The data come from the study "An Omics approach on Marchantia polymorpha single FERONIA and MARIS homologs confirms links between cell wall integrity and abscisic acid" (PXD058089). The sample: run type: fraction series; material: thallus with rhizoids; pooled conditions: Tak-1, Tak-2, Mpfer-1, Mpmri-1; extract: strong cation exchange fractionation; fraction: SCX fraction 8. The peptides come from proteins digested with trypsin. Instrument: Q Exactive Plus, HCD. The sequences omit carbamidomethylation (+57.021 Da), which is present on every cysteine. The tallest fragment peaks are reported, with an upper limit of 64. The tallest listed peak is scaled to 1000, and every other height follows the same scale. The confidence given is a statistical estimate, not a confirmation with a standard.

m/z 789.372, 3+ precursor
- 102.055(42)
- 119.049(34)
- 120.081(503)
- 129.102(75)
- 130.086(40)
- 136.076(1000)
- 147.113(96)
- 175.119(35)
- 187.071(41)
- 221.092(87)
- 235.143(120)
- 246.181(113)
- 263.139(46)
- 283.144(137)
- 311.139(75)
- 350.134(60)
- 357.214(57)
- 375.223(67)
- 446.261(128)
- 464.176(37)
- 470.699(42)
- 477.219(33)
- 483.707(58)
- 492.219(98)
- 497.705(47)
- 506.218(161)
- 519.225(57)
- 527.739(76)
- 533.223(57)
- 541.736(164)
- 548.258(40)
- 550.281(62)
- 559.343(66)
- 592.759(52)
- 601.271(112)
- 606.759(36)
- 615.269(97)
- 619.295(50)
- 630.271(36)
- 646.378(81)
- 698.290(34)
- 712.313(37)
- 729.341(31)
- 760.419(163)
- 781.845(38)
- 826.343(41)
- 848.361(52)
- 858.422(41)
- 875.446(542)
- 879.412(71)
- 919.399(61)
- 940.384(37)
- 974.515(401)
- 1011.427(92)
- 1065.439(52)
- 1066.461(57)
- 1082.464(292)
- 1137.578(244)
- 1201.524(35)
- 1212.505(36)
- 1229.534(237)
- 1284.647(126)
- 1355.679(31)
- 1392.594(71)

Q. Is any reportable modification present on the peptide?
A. No, nothing to report.

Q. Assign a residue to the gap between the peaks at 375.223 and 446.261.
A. A residue mass of 71.037, that of alanine (A), matches the observed gap of 71.038.

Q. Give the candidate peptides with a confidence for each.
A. YGENPHQNAAFYVDNSLAEVK 99%

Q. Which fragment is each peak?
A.
102.06 imm E
120.08 imm F
129.10 y1-H2O
130.09 y1-NH3
136.08 imm Y
147.11 y1
187.07 int GE
221.09 b2
235.14 int YV-CO
246.18 y2
263.14 int YV
283.14 int FY-CO
311.14 int FY
350.13 b3
357.21 y3-H2O
375.22 y3
446.26 y4
464.18 b4
470.70 b8++
477.22 int NPHQ
497.71 b9-NH3++
506.22 b9++
533.22 b10-NH3++
541.74 b10++
548.26 int PHQNA
559.34 y5
606.76 b11-NH3++
615.27 b11++
619.30 int PHQNAA
646.38 y6
698.29 b6
760.42 y7
826.34 b7
858.42 y8-NH3
875.45 y8
940.38 b8
974.52 y9
1011.43 b9
1065.44 b10-NH3
1082.46 b10
1137.58 y10
1212.51 b11-NH3
1229.53 b11
1284.65 y11
1355.68 y12
1392.59 b12

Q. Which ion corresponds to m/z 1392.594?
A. Ion: b12. m/z: 1392.594. Corresponds to the first 12 residues (YGENPHQNAAFY), charge 1+.

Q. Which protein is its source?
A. MGS-like domain-containing protein (AXG93_961s1090, A0A176VTH2), residues 311 to 331; the same sequence is also encoded elsewhere (other genes: 1).